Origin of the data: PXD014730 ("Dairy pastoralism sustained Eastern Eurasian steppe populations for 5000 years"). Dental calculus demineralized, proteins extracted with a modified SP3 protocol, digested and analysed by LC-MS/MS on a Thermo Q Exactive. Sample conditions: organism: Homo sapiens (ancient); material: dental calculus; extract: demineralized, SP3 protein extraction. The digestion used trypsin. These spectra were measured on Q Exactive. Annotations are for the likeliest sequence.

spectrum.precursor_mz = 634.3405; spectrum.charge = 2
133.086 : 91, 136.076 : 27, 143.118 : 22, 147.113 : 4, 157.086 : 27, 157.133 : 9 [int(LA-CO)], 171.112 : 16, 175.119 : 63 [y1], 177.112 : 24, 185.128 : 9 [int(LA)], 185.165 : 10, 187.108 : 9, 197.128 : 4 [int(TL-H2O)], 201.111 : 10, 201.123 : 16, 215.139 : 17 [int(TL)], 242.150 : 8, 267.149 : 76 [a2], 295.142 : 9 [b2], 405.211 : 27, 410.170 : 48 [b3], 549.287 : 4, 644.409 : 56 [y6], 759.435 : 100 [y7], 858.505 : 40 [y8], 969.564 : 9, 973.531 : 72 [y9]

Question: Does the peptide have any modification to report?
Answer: No, nothing to report.

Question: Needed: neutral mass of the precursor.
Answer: Mass (neutral) 1266.666 Da, computed as (m/z − 1.00728) × 2.

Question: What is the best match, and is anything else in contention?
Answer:
- FFDVDTLAAIR - very high

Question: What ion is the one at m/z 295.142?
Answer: Ion: b2. m/z: 295.142. Corresponds to the first 2 residues (FF), charge 1+.

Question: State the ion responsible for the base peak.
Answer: The signal at m/z 759.435 corresponds to y7, namely the last 7 residues (DTLAAIR), charge 1+.